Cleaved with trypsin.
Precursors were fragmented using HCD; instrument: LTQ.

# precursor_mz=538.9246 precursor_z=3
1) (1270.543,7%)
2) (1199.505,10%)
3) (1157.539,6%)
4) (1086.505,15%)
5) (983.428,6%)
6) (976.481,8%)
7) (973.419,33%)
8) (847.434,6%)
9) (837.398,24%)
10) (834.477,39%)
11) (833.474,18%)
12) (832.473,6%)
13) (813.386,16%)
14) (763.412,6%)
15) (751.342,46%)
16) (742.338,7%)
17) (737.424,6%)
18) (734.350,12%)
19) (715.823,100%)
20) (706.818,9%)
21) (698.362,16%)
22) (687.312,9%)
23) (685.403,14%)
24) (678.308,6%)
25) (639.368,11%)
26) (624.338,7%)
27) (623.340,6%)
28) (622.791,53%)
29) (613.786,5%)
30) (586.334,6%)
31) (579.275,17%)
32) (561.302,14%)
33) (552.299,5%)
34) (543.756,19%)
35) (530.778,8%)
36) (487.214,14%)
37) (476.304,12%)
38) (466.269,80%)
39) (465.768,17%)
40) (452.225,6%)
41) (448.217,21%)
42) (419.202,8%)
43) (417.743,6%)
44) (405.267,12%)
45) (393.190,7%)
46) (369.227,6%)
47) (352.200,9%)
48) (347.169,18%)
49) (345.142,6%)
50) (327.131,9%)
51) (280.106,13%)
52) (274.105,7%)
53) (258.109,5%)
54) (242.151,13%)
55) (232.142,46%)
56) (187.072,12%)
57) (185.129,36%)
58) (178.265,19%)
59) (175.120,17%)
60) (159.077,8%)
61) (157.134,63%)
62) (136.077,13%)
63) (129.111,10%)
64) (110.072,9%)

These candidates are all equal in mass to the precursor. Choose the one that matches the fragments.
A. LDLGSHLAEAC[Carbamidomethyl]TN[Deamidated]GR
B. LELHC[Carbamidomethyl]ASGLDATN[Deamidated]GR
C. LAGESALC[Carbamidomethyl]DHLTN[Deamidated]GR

Choice C (LAGESALC[Carbamidomethyl]DHLTN[Deamidated]GR).

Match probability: 99%
Labelled peaks: {"175.120": "y1", "232.142": "y2", "347.169": "y3", "448.217": "y4", "561.302": "y5", "698.362": "y6", "813.386": "y7", "973.419": "y8", "487.214": "y8^2+", "1086.505": "y9", "543.756": "y9^2+", "1157.539": "y10", "579.275": "y10^2+", "622.791": "y11^2+", "687.312": "y12^2+", "715.823": "y13^2+", "751.342": "y14^2+", "185.129": "b2", "242.151": "b3", "613.786": "y11-H2O^2+", "678.308": "y12-H2O^2+", "706.818": "y13-H2O^2+", "742.338": "y14-H2O^2+", "624.338": "b7-H2O", "157.134": "a2", "159.077": "SA internal", "187.072": "GE internal", "258.109": "AGE internal", "274.105": "GES internal", "345.142": "AGES internal", "352.200": "HLT internal", "110.072": "imm(H)"}